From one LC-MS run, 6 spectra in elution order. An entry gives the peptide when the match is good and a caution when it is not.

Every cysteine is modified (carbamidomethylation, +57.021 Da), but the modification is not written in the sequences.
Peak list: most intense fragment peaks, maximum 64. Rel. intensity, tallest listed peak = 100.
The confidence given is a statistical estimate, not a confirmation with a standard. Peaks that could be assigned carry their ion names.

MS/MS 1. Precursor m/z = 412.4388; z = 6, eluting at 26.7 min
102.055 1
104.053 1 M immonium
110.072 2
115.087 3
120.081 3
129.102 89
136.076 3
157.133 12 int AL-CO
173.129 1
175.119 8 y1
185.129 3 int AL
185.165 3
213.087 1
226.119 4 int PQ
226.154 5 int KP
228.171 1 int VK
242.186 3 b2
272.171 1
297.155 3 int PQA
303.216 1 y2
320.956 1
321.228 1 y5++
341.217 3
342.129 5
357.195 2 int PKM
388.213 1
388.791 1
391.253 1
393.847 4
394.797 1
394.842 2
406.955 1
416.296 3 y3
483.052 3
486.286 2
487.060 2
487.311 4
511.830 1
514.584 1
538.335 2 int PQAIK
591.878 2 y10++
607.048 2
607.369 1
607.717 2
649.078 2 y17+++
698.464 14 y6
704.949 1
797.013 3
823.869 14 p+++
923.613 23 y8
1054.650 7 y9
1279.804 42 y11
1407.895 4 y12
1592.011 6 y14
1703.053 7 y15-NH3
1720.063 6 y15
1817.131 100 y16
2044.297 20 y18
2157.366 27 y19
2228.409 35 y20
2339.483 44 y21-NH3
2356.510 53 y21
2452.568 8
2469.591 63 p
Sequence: IKALVKPQAIKPKMPKGPKLKR
Est. probability: 99%
Monoisotopic mass: 2468.5869 Da
Order not fixed by the main ion series: A9-I10, P15-K16, P18-K19

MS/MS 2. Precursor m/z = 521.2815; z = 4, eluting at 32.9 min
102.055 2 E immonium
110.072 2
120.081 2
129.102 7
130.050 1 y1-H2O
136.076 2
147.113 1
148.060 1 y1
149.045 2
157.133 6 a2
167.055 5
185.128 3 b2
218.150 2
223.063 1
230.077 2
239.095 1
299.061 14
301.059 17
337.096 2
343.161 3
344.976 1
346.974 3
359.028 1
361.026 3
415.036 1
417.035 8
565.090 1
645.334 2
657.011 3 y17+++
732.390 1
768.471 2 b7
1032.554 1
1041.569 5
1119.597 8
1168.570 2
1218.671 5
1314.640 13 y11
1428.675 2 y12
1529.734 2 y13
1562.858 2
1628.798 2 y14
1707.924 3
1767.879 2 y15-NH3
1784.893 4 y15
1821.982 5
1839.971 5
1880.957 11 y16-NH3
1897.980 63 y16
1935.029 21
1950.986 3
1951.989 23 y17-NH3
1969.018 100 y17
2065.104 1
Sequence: LAIRVTNPNARLRSEENE
Est. probability: 90%
Monoisotopic mass: 2081.0978 Da
Order not fixed by the main ion series: P8-N17

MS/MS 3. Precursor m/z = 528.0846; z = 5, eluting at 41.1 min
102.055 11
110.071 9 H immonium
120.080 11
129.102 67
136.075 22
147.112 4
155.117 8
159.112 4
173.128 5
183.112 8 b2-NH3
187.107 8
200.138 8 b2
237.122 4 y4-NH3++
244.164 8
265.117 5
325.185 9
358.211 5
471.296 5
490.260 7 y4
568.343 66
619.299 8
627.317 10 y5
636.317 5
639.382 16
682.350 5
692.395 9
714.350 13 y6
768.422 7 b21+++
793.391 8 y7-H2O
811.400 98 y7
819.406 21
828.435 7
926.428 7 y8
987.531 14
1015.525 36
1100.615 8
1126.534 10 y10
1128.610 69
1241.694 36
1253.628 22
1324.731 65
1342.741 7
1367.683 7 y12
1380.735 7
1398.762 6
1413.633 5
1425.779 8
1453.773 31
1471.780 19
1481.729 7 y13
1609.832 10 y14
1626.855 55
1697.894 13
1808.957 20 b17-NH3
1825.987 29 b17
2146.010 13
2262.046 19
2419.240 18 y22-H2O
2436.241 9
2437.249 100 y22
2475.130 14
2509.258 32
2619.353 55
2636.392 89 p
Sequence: KAPSGRMSVLKNLQSLDPSHRISD
Est. probability: 90%
Monoisotopic mass: 2635.3864 Da
Order not fixed by the main ion series: K1-A2, P3-L10, L13-Q14, S15-L16, I22-D24
Probably co-isolated: RVAPEEHPVLLTEAPLNPK, charge 4, m/z 528.30; its peaks: 147.112 -> y1; 244.164 -> y2; 568.343 -> y5; 639.382 -> y6; 682.350 -> b6; 819.406 -> b7; 1015.525 -> b9; 1128.610 -> b10; 1241.694 -> b11; 1342.741 -> b12; 1471.780 -> b13

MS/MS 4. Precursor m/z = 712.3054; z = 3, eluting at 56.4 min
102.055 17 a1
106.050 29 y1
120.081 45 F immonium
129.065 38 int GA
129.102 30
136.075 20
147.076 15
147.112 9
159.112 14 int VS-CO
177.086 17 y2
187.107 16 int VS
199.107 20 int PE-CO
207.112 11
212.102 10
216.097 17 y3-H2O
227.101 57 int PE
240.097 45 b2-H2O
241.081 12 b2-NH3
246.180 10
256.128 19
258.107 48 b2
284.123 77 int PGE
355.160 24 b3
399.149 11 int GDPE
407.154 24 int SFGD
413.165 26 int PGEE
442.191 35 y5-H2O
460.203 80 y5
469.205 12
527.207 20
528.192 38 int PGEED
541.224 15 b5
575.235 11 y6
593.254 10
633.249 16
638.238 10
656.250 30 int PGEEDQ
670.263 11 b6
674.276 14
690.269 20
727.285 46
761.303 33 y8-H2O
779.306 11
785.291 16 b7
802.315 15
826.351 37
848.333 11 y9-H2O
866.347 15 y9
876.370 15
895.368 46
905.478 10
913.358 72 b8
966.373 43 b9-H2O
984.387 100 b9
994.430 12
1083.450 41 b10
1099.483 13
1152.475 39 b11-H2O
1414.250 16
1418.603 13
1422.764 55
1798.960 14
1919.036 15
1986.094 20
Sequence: EQPGEEDQAVSVSFGDPEGAS
Est. probability: 80%
Next best: EQPGEEDQAVSVSFGDPEGSA (prob. 15%)
More than one peptide fits the precursor and some of the fragments.

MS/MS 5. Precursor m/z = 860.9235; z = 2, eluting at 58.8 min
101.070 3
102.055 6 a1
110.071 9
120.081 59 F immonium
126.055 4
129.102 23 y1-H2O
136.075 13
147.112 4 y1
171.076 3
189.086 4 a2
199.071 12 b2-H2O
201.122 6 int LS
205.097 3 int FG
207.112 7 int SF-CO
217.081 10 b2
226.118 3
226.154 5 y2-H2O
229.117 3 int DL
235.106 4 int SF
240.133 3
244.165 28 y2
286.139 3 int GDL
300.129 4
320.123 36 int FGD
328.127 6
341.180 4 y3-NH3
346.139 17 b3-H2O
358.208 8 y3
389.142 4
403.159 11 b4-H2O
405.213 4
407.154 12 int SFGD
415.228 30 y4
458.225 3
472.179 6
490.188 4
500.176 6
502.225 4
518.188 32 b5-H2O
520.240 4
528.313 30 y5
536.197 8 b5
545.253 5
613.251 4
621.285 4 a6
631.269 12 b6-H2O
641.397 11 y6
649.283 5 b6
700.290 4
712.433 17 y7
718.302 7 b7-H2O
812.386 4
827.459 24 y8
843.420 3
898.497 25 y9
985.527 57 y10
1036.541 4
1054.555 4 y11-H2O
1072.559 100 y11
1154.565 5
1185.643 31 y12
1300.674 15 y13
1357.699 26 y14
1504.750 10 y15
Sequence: ESFGDLSSADAILGNPK
Est. probability: 99%
Monoisotopic mass: 1719.8315 Da
Order not fixed by the main ion series: E1-S2

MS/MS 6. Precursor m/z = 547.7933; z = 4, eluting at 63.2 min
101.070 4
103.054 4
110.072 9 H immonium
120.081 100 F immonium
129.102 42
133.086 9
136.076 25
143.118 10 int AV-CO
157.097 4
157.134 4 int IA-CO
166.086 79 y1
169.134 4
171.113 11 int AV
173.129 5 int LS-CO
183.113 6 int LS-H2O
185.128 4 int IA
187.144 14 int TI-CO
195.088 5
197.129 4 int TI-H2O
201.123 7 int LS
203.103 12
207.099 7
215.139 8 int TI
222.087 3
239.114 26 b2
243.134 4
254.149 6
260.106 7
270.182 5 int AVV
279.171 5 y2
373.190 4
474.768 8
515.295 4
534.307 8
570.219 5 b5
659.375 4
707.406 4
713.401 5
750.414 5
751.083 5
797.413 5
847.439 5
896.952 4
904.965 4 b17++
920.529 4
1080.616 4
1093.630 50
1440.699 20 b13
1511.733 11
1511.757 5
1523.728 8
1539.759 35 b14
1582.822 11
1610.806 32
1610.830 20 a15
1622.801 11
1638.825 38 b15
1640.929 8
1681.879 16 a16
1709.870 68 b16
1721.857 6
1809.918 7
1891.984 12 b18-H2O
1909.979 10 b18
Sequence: THSEDDKDLSKIAVVAVTIF
Est. probability: 90%
Monoisotopic mass: 2187.1423 Da
Order not fixed by the main ion series: T1-H2, S3-D5, D6-A13

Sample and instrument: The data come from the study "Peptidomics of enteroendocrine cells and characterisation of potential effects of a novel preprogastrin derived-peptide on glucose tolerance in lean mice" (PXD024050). Sample origin: Mus musculus. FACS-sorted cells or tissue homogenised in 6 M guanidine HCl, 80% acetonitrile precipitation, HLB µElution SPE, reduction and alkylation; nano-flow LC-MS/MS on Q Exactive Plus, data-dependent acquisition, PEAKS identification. The experiment did not involve protease digestion of the sample.